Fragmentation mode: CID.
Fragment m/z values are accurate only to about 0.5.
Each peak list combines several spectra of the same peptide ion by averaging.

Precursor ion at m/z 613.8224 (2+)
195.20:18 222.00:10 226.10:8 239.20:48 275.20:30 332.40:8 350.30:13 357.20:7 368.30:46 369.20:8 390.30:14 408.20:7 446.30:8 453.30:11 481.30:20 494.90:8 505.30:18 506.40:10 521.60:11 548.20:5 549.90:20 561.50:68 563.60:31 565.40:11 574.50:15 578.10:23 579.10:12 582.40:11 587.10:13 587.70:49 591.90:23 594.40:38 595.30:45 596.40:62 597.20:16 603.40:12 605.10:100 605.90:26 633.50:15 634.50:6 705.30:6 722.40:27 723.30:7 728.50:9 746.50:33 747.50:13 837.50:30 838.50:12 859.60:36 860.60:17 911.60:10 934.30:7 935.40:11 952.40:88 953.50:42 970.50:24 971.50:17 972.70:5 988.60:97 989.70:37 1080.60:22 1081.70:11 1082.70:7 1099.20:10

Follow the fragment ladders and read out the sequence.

A neutral mass of 1225.630 Da follows from the precursor at m/z 613.8224 with charge 2+.

y fragments, read from the C-terminus, starting with one water and one proton (19.018):
y2 275.20: +256.18 = possibly K/Q + K/Q
y3 390.30: +115.10 = D
y4 505.30: +115.00 = D
y5 633.50: +128.20 = K/Q
y6 746.50: +113.00 = L/I
y7 859.60: +113.10 = L/I
y8 988.60: +129.00 = E
From the end of the y ladder to the whole peptide (MH+): 238.04 = possibly H + T

From the N-terminus, the b series, with one proton (1.007) as its origin:
b2 239.20: +238.19 = possibly H + T
b3 368.30: +129.10 = E
b4 481.30: +113.00 = L/I
b5 594.40: +113.10 = L/I
b6 722.40: +128.00 = K/Q
b7 837.50: +115.10 = D
b8 952.40: +114.90 = D
b9 1080.60: +128.20 = K/Q
From the end of the b ladder to the whole peptide (MH+, less water): 128.03 = K/Q

Combined: (238.19 Da)ELL(K/Q)DD(K/Q)(K/Q). These steps give only the mass of each gap. I and L are not distinguished.

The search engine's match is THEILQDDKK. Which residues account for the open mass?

238.19: TH, 238.107 by calculation
The whole peptide comes to 1225.630 Da, against 1225.630 measured.

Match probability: 0.99
Assigned peaks: y2 275.20; y3 390.30; y4 505.30; y5 633.50; y6 746.50; y7 859.60; y8 988.60; y8++ 494.90; y9++ 563.60; b2 239.20; b3 368.30; b4 481.30; b5 594.40; b6 722.40; b7 837.50; b8 952.40; b9 1080.60; y6-H2O 728.50; b3-H2O 350.30; b6-NH3 705.30; b8-NH3 935.40; a4 453.30; prec-H2O++ 605.10; b3 isotope 369.20; y5 isotope 634.50; b6 isotope 723.30; y6 isotope 747.50; b7 isotope 838.50; y7 isotope 860.60; b8 isotope 953.50; y8 isotope 989.70; b9 isotope 1081.70